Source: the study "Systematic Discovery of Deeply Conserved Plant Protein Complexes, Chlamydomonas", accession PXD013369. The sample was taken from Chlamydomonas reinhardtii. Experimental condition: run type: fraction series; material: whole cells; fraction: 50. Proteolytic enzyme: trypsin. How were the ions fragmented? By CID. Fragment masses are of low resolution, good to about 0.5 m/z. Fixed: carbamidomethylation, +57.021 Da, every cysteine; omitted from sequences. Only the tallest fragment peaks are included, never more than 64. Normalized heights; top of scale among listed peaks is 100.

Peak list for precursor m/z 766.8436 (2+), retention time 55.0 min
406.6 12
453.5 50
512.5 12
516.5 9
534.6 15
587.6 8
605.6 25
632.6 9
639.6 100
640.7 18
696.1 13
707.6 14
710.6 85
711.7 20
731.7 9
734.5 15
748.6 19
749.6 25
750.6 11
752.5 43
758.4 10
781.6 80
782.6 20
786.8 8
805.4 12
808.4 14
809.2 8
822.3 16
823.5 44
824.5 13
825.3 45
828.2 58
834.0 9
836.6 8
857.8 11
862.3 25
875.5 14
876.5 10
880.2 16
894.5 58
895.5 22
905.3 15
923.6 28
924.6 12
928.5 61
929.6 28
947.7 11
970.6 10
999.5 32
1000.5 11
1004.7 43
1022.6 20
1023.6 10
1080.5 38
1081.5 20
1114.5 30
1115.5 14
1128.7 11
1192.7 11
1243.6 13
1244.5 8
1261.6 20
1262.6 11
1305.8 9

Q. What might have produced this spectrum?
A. AAEFDAFAAWYDR
Confidence: almost certain, 99%

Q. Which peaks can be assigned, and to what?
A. 453.5 (y3), 516.5 (b5-H2O), 534.6 (b5), 605.6 (b6), 639.6 (y4), 640.7 (y4 isotope), 696.1 (y11++), 710.6 (y5), 711.7 (y5 isotope), 731.7 (y12++), 734.5 (b7-H2O), 752.5 (b7), 781.6 (y6), 782.6 (y6 isotope), 805.4 (b8-H2O), 823.5 (b8), 824.5 (b8 isotope), 894.5 (b9), 895.5 (b9 isotope), 928.5 (y7), 929.6 (y7 isotope), 999.5 (y8), 1000.5 (y8 isotope), 1080.5 (b10), 1081.5 (b10 isotope), 1114.5 (y9), 1115.5 (y9 isotope), 1243.6 (b11), 1244.5 (b11 isotope), 1261.6 (y10), 1262.6 (y10 isotope)

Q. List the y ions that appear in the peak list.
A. y3, y4, y5, y6, y7, y8, y9, y10, y11 and y12.

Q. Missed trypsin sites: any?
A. Zero.